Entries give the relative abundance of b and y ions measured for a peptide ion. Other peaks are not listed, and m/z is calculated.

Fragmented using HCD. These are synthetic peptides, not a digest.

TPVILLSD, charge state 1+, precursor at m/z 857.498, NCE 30
199.108 16 b2
221.077 6 y2
298.176 95 b3
334.161 9 y3
411.260 100 b4
524.344 80 b5
637.428 12 b6

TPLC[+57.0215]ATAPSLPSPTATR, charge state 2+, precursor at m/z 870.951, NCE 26
175.119 2 y1
199.108 4 b2
312.192 6 b3
472.222 9 b4
543.260 8 b5
545.304 3 y5
644.307 9 b6
715.344 24 b7
729.389 26 y7
771.901 2 y15++
820.427 7 y16++
842.473 2 y8
899.429 2 b9
929.505 2 y9
1012.513 5 b10
1026.558 100 y10
1097.595 24 y11
1198.643 24 y12
1269.680 17 y13
1429.710 11 y14
1542.794 4 y15

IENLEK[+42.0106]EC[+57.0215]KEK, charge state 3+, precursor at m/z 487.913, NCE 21
147.113 2 y1
243.134 21 b2
357.177 2 b3
432.218 2 y6++
496.740 5 y7++
553.282 8 y8++
564.281 1 y4
610.303 100 y9++
674.824 83 y10++
693.324 1 y5
863.429 1 y6
992.472 1 y7

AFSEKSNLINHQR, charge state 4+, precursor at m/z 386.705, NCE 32
175.119 18 y1
219.113 9 b2
220.622 10 y3++
277.643 9 y4++
303.178 17 y2
334.185 5 y5++
370.544 2 y9+++
390.727 3 y6++
440.236 30 y3
442.569 9 y11+++
447.749 2 y7++
491.265 18 y8++
554.279 100 y4
619.834 3 y10++
663.350 4 y11++
667.363 29 y5
780.448 8 y6
894.490 7 y7
981.522 12 y8

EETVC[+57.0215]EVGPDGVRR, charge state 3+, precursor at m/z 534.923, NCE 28
175.119 1 y1
244.159 3 y4++
259.092 4 b2
350.198 2 y6++
360.140 1 b3
378.709 20 y7++
428.243 13 y8++
487.310 4 y4
492.765 19 y9++
572.780 100 y10++
622.314 18 y11++
672.838 30 y12++
737.359 2 y13++